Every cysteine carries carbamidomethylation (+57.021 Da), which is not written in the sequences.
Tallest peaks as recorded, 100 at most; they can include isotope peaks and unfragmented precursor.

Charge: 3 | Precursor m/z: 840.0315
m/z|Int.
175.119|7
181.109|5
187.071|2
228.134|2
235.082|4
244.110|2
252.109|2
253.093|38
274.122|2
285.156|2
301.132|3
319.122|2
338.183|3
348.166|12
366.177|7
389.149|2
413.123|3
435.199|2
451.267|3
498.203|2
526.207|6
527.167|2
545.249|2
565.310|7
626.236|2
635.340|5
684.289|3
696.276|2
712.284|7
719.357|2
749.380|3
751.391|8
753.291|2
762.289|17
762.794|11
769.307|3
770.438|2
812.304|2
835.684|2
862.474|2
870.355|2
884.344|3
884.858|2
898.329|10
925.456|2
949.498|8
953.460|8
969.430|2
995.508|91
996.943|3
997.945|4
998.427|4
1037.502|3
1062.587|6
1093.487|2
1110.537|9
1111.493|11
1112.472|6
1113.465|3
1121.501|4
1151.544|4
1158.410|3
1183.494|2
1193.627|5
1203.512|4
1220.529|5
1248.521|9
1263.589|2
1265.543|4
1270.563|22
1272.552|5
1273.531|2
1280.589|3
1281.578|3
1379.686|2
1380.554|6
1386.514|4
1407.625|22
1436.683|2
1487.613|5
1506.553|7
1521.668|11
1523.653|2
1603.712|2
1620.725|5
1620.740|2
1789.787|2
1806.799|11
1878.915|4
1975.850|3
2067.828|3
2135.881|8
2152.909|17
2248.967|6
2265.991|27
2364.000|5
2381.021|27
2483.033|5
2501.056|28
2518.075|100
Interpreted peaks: 175.119 is y1 +R, 338.183 is y2 +Y, 451.267 is y3 +L, 565.310 is y4 +N, 751.391 is y5 +W, 995.508 is y7 +PF, 1110.537 is y8 +D, 1270.563 is y9 +C, 1407.625 is y10 +H, 1521.668 is y11 +N, 1620.740 is y12 +V, 1806.799 is y14 +GE, 996.943 is y15^2 +W, 2152.909 is y16 +C, 2265.991 is y17 +L, 2381.021 is y18 +D, 253.093 is b2 +HD, 366.177 is b3 +L, 526.207 is b4 +C, 712.284 is b5 +W, 769.307 is b6 +G, 1248.521 is b10, 762.289 is b12^2 +CD, 2067.828 is b16, 1603.712 is y12-NH3, 1789.787 is y14-NH3, 1975.850 is y15-NH3, 2135.881 is y16-NH3, 2248.967 is y17-NH3, 2364.000 is y18-NH3, 235.082 is b2-H2O, 348.166 is b3-H2O, 1506.553 is b12-NH3, 753.291 is b12-H2O^2, 684.289 is a5, 1220.529 is a10, 2518.075 is prec, 187.071 is internal GE, 228.134 is internal NL, 252.109 is internal NH, 274.122 is internal LC, 389.149 is internal DLC, 413.123 is internal HCD, 527.167 is internal NHCD, 545.249 is internal PFWN, 762.794 is b12^2 13C
Hits:
1) HDLCWGEVNHCDPFWNLYR | near certain
Modifications: only the fixed ones; Share of listed intensity explained: 71%; From protein: Phospholipase A2-like central domain-containing protein (NEMVEDRAFT_v1g148607, A7T773); Taxon: Nematostella vectensis; Measured neutral mass: 2517.073 Da; Peptide ends: one end was not made by the enzyme

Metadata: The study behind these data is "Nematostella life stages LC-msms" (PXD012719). The sample derives from Nematostella vectensis. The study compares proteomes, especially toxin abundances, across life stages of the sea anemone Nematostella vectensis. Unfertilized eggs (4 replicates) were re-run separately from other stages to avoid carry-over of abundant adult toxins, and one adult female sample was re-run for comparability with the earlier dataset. Enzyme: trypsin. The spectra were recorded on Q Exactive. The software merged each recognised isotope cluster into one peak at charge 1.